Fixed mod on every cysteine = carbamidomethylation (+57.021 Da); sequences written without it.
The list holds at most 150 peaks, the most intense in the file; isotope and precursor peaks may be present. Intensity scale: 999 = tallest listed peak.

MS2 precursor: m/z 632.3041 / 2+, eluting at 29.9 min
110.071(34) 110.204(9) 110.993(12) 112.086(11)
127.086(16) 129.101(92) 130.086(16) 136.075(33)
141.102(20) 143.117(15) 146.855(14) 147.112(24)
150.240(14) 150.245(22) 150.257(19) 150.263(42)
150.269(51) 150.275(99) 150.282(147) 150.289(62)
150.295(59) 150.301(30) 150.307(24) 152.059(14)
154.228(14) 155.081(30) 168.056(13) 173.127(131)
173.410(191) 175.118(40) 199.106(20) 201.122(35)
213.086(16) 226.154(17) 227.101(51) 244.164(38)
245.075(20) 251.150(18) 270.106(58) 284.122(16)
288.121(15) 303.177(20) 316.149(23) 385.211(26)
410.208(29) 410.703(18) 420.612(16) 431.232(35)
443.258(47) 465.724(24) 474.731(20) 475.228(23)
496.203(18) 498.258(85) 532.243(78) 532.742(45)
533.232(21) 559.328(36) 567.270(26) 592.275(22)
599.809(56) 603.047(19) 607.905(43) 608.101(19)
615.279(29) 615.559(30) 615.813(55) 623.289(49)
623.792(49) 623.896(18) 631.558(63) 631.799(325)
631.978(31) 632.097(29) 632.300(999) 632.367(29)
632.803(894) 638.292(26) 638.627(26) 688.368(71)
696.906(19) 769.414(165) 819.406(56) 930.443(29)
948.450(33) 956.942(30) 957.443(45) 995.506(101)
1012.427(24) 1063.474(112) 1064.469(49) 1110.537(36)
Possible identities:
* SLDEMEKQQR, probability 0.99
Calculated mass: 1262.5925 Da; Mass error: +0.9 ppm; Intensity explained: 50%; Cleavages seen: 8 of 9; Protein: Splicing factor, proline- and glutamine-rich (SFPQ, P23246); Protein positions: 496-505; Order not fixed by the main ion series: S1-L2
Assigned peaks: 175.118 y1 +R | 303.177 y2 +Q | 431.232 y3 +Q | 559.328 y4 +K | 688.368 y5 +E | 819.406 y6 +M | 410.208 y6++ | 948.450 y7 +E | 474.731 y7++ | 1063.474 y8 +D | 532.243 y8++ | 201.122 b2 +SL | 316.149 b3 +D | 930.443 y7-H2O | 465.724 y7-H2O++ | 173.127 a2 | 623.289 precursor-H2O++ | 632.300 precursor++ | 112.086 imm. R-NH3 | 475.228 y7++ isotope | 532.742 y8++ isotope | 623.792 precursor-H2O++ isotope | 632.803 precursor++ isotope | 1064.469 y8 isotope

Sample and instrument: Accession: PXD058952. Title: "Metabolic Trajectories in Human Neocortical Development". Taxon: Homo sapiens. enzyme=trypsin. MS instrument: Orbitrap Fusion | fragmentation: HCD.